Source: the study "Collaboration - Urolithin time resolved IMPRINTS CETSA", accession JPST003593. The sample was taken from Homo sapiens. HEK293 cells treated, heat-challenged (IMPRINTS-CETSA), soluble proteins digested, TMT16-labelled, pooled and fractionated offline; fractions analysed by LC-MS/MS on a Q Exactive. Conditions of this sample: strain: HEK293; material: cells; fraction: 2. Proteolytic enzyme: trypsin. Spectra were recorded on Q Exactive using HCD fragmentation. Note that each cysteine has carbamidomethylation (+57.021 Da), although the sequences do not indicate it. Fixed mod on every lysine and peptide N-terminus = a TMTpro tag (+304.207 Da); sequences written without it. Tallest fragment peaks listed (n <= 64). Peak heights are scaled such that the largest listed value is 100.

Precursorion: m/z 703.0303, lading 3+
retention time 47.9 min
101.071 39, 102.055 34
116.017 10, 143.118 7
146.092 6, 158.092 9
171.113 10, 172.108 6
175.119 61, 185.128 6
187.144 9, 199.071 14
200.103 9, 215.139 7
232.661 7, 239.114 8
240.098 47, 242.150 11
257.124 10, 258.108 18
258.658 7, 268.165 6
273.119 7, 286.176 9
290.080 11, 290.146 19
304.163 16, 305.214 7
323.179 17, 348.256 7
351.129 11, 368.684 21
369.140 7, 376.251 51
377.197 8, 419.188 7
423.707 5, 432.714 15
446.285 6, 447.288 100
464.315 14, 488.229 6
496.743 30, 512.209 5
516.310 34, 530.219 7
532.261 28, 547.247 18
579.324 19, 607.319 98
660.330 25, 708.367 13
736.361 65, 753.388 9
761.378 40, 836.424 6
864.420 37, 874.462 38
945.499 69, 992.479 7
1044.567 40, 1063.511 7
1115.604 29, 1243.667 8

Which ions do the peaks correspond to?
175.119: y1+
290.146: y2+
419.188: y3+
547.247: y4+
660.330: y5+
761.378: y6+
874.462: y7+
945.499: y8+
1044.567: y9+
1115.604: y10+
1243.667: y11+
376.251: b1+
447.288: b2+
607.319: b3+
736.361: b4+
864.420: b5+
992.479: b6+
1063.511: b7+
158.092: y1-NH3+
273.119: y2-NH3+
530.219: y4-NH3+
348.256: a1+
579.324: a3+
708.367: a4+
836.424: a5+
143.118: AV-CO internal
171.113: AV internal
172.108: QA-CO internal
185.128: AL internal
187.144: LT-CO internal
200.103: QA internal
215.139: LT internal
240.098: EQ-H2O internal
242.150: LQ internal
257.124: QQ internal
258.108: EQ internal
268.165: ALT-H2O internal
286.176: ALT internal
290.080: CE internal
101.071: imm Q
102.055: imm E
305.214: whole tag

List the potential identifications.
AACEQQAVALTLQEDR (confidence 99%)

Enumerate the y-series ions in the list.
y1, y2, y3, y4, y5, y6, y7, y8, y9, y10 and y11.

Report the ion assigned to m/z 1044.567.
What appears at m/z 1044.567 is y9+, namely the last 9 residues (VALTLQEDR), charge 1+.

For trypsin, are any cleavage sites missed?
There are none.

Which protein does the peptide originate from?
Protein PAXX (PAXX, Q9BUH6), residues 78 to 93.